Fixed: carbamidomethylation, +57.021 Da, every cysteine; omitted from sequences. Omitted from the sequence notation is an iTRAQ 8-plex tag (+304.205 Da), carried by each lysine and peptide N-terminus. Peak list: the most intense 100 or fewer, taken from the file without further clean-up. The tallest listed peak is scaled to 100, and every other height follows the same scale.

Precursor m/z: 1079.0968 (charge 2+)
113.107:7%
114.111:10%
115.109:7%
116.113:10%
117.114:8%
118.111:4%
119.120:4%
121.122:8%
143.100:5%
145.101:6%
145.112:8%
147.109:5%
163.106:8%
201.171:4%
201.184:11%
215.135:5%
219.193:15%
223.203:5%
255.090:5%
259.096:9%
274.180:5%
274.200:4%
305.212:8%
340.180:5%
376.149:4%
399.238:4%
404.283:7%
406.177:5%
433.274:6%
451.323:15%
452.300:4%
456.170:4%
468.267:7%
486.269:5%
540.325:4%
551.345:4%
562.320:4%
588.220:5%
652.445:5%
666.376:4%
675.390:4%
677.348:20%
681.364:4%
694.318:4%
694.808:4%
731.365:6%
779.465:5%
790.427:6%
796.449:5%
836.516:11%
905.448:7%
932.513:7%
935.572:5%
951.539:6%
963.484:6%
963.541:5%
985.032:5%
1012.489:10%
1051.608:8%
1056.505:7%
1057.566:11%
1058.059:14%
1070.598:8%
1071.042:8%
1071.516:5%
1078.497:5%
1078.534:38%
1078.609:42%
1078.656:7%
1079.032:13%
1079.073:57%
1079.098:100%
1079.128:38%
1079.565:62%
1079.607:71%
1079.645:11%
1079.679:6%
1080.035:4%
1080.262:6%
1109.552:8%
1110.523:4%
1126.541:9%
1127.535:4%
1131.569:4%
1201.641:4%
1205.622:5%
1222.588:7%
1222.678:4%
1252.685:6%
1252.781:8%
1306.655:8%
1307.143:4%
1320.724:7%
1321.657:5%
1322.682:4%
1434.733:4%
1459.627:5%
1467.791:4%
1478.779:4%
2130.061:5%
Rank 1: QEDIDGFLVGGASLK
Conf.: very high
Modifications: only the fixed ones
Chemical formula: C82[13C]14H157N23[15N]2O30
Monoisotopic mass: 2156.1939 Da
Precursor mass error: -6.9 ppm
Intensity explained: 36%
Cleavages seen: 10 of 14
Measured neutral mass: 2156.179 Da
Residues the ladder does not order: G6-F7, G11-L14
Ions assigned: 113.107 (tag reporter) | 114.111 (tag reporter) | 115.109 (tag reporter) | 116.113 (tag reporter) | 117.114 (tag reporter) | 118.111 (tag reporter) | 119.120 (tag reporter) | 121.122 (tag reporter) | 305.212 (intact tag) | 433.274 (b(1)) | 451.323 (y(1)) | 562.320 (b(2)) | 675.390 (y(11)-H2O++) | 677.348 (b(3)) | 779.465 (y(5)) | 790.427 (b(4)) | 836.516 (y(6)) | 905.448 (b(5)) | 935.572 (y(7)) | 1070.598 (precursor-NH3++) | 1079.098 (precursor++) | 1079.607 (precursor++ isotope) | 1109.552 (b(7)) | 1205.622 (b(8)-NH3) | 1222.588 (b(8)) | 1252.781 (y(10)) | 1321.657 (b(9)) | 1322.682 (b(9) isotope)

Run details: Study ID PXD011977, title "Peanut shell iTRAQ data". The biological material was derived from Arachis hypogaea. Sample details: run type: fraction series; material: shell; extract: high-pH reversed-phase peptide fraction; itraq channels: mixed treatment conditions. Proteins were cut into peptides with trypsin. MS instrument: TripleTOF 5600.